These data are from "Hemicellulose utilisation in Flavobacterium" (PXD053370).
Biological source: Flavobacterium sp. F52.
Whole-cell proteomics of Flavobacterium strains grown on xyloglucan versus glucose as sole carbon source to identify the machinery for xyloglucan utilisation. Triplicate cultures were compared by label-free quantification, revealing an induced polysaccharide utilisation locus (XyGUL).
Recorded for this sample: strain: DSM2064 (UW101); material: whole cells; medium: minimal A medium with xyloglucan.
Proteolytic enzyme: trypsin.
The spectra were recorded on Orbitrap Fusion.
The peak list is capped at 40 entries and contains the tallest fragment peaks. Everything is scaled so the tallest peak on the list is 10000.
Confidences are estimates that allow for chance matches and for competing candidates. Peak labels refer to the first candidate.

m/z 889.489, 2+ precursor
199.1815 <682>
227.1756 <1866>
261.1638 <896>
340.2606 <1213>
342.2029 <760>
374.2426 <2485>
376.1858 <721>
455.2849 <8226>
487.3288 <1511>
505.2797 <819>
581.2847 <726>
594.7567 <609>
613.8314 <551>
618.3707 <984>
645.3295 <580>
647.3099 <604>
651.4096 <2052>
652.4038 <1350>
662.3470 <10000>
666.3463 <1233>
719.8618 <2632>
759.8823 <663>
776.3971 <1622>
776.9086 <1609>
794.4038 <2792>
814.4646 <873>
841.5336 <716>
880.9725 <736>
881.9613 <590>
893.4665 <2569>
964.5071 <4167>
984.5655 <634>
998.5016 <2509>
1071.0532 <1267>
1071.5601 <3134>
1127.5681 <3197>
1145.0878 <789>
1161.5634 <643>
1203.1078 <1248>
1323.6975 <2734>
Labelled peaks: y4 at 374.2426; y6 at 666.3463; y7 at 794.4038; y8 at 893.4665; y9 at 964.5071; y10 at 1127.5681; y11 2+ at 613.8314; y12 at 1323.6975; y12 2+ at 662.3470; y13 2+ at 719.8618; y14 2+ at 776.3971; b2 at 227.1756; b3 at 340.2606; b4 at 455.2849; b6 at 651.4096; b7 at 814.4646; b9 at 984.5655; a2 at 199.1815; precursor-NH3 2+ at 880.9725; int(ILD) at 342.2029
What it could be: {"LILDPVYAVQYEAGVK": "secure"}
Elemental formula: C84H132N18O24
Explained intensity: 70%
Bonds covered: 10 of 15
Neutral mass: 1776.963 Da
Residues the ladder does not order: Y11-E12, A13-K16